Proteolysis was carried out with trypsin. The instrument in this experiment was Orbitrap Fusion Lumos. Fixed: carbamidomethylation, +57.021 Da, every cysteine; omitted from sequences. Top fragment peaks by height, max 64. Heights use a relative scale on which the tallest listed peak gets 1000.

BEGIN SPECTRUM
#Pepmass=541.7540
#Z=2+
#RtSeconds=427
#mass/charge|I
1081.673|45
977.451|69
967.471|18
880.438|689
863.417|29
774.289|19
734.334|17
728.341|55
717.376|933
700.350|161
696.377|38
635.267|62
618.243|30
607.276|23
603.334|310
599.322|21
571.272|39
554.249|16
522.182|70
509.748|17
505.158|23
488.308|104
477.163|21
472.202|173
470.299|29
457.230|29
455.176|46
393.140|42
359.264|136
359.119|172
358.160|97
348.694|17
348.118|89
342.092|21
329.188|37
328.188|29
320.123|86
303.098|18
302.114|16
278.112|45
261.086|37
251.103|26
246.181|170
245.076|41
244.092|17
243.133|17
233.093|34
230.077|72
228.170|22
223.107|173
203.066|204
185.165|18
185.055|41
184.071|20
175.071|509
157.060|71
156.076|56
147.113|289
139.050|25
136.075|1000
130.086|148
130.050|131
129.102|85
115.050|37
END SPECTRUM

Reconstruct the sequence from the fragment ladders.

A neutral mass of 1081.493 Da follows from the precursor at m/z 541.7540 with charge 2+.

The y series is read from the C-terminus and starts from water plus a proton (19.018):
y1 147.113: +128.095 = K
y2 246.181: +99.068 = V
y3 359.264: +113.083 = L/I
y4 488.308: +129.044 = E
y5 603.334: +115.026 = D
y6 717.376: +114.042 = N
y7 880.438: +163.062 = Y
y8 967.471: +87.033 = S
Subtract the last y ion from the whole peptide (MH+): 115.03 = D

The peptide comes out as DSYNDELVK, calculated mass 1081.493 Da. Note that the steps do not separate L from I.

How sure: 0.99
Marked peaks: y1-H2O 129.102; y1-NH3 130.086; imm. Y 136.075; y1 147.113; a2 175.071; b2-H2O 185.055; b2 203.066; internal-SY-CO 223.107; y2-H2O 228.170; internal-ND 230.077; internal-SY-H2O 233.093; internal-EL 243.133; internal-DE 245.076; y2 246.181; internal-SY 251.103; internal-YN 278.112; b3-H2O 348.118; internal-DEL 358.160; internal-NDE 359.119; y3 359.264; internal-YND 393.140; internal-DELV 457.230; y4-H2O 470.299; internal-NDEL 472.202; y4 488.308; internal-YNDE 522.182; y5 603.334; y6-NH3 700.350; y6 717.376; y7-NH3 863.417; y7 880.438; y8 967.471